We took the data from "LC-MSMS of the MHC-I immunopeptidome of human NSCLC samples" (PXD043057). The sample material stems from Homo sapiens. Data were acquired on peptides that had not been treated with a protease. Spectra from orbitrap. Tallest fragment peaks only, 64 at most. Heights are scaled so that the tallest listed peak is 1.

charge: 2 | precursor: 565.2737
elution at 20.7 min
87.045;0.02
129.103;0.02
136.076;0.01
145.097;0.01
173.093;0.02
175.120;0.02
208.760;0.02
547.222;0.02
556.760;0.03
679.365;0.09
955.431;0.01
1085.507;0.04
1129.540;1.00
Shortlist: {"TAYDRAYNR": "probable"}
Modifications: none | Chemical formula: C48H72N16O16 | Mass error: +1.4 ppm | Cleavages seen: 3 of 8 | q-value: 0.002 | Source protein: Sushi repeat-containing protein SRPX2 (SRPX2, O60687) | Protein positions: 242-250 | Measured neutral mass: 1128.533 Da | Order not shown by the fragments: T1-A2, Y3-D4, R5-N8
Peak assignments: 1129.540 is precursor; 679.365 is y5; 556.760 is precursor-NH3++; 175.120 is y1; 173.093 is b2; 145.097 is a2; 136.076 is immonium Y; 955.431 is b8